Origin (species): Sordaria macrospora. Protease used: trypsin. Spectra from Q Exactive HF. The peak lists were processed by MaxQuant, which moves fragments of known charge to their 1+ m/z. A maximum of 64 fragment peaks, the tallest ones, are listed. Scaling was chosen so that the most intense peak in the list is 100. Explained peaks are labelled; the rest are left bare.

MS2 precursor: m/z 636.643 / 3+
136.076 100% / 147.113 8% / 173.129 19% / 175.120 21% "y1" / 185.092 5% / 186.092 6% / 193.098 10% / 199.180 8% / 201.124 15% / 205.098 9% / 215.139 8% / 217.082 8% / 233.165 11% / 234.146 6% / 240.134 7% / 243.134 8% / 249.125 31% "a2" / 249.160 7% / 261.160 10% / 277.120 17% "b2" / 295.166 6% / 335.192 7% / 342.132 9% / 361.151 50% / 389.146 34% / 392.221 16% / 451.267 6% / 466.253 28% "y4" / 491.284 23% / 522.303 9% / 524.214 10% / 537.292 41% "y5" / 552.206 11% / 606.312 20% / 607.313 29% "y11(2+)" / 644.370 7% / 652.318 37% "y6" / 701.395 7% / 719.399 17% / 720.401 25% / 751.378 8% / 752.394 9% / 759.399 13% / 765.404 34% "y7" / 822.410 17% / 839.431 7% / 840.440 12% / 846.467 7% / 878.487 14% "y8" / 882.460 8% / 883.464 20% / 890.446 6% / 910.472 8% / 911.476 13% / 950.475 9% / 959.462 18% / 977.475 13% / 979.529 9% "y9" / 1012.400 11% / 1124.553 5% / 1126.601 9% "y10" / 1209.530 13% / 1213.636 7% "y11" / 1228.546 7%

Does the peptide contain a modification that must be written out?
Nope.

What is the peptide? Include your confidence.
#1 FETDTTSFTILDAPGHR (0.99)

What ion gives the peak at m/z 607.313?
The signal at m/z 607.313 corresponds to y11(2+), namely the last 11 residues (SFTILDAPGHR), charge 2+.

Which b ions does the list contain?
b2.

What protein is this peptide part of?
Elongation factor 1 alpha-like protein (SMACR_06156, A0A8S8ZEB7), residues 233 to 249.